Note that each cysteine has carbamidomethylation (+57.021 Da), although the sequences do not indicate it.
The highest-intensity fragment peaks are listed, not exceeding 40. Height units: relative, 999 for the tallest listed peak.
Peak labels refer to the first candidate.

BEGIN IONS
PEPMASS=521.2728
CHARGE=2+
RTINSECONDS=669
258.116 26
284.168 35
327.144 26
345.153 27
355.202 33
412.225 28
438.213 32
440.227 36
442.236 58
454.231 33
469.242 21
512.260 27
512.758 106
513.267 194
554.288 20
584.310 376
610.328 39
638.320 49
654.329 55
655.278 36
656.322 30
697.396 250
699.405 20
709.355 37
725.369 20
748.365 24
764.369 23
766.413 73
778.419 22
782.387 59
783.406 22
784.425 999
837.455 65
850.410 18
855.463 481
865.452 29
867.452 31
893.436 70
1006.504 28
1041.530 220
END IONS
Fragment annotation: {"284.168": "y2 +HK", "355.202": "y3 +A", "442.236": "y4 +S", "513.267": "y5 +A", "584.310": "y6 +A", "697.396": "y7 +L", "784.425": "y8 +S", "855.463": "y9 +A", "345.153": "b3 +WAS", "766.413": "y8-18", "837.455": "y9-18", "327.144": "b3-18", "440.227": "b4-18", "512.260": "p-18(2+)", "512.758": "p-17(2+)"}
Likeliest peptide: WASLAASAHK [99%]
Formula: C47H72N14O13
Calculated mass: 1040.5403 Da
Precursor error: -8.9 ppm
Backbone bonds with an ion: 8 of 9
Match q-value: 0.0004
Taxon: Periconia digitata
Observed mass: 1040.531 Da
Cleavage: one end was not made by the enzyme
Order not fixed by the main ion series: H9-K10

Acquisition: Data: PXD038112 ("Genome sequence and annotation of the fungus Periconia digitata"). Species of origin: Periconia digitata. Experimental condition: strain: Y3 (CNCM I-4278); material: mycelium. Cleaved with trypsin. Spectrometer: timsTOF Pro.